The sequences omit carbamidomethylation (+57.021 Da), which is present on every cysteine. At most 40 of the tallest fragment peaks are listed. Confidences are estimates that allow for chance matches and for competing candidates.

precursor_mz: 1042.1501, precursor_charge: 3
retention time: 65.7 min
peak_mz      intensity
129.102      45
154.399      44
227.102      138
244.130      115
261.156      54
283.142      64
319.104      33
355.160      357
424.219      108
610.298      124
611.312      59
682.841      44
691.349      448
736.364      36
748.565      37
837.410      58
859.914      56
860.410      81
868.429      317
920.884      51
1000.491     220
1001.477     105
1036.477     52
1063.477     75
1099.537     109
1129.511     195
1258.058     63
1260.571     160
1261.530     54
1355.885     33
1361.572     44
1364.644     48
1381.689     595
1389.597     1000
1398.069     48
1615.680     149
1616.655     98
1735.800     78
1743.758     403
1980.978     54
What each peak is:
y2+ +NK: 261.156
y3+ +Y: 424.219
y4+ +W: 610.298
y8+: 1099.537
y11+ +PGQ: 1381.689
y11++: 691.349
y14++ +PEQ: 868.429
b5+: 611.312
b7+ +PE: 837.410
b8+ +Y: 1000.491
b9+ +E: 1129.511
b10+ +M: 1260.571
b11+ +E: 1389.597
b13+ +PE: 1615.680
b14+ +Q: 1743.758
b21++: 1258.058
y1-H2O+: 129.102
y2-NH3+: 244.130
y11-NH3+: 1364.644
y11-NH3++: 682.841
y14-NH3++: 859.914
precursor-NH3+++: 1036.477
int. PE: 227.102
int. QPG: 283.142
int. PEQ: 355.160
y14-NH3++ 13C: 860.410
Match: [Gln->pyro-Glu]-QIETRPEYEMEPEQPGQVYNLWYNK (high, 99%)
Mods: cyclisation to pyroglutamate on the N-terminus
Error: +0.0 ppm
Explained intensity: 87%
Protein: Pre-mRNA-splicing factor cwf2 (cwf2, P87126)
Protein positions: 53-77
Organism: Schizosaccharomyces pombe
Observed mass: 3123.428 Da
Order not fixed by the main ion series: Q1-R5, P6-E7, P12-E13, P15-Q17, V18-L21, N24-K25

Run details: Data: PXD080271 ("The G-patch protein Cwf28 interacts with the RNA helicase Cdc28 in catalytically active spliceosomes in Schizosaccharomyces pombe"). Source species: Schizosaccharomyces pombe. The study asks which proteins associate with the essential fission yeast G-patch protein Cwf28, to place it within the spliceosome. Native Cwf28-containing complexes were isolated by tandem affinity purification from a TAP-tagged strain and identified by LC-MS/MS. Two biological replicates were each measured in technical duplicate, with no control pulldown. Recorded for this sample: strain: h- cwf28-TAP::KanMX4; genotype: Cwf28 C-terminally TAP-tagged; material: tandem affinity purification eluate from cells; treatment: bait: Cwf28-TAP; medium: YE + 5S, 32 °C; extract: tandem affinity purification, tryptic digest. Enzyme used for proteolysis: trypsin. Mass spectrometer: LTQ Orbitrap Elite. Fragmentation method: HCD.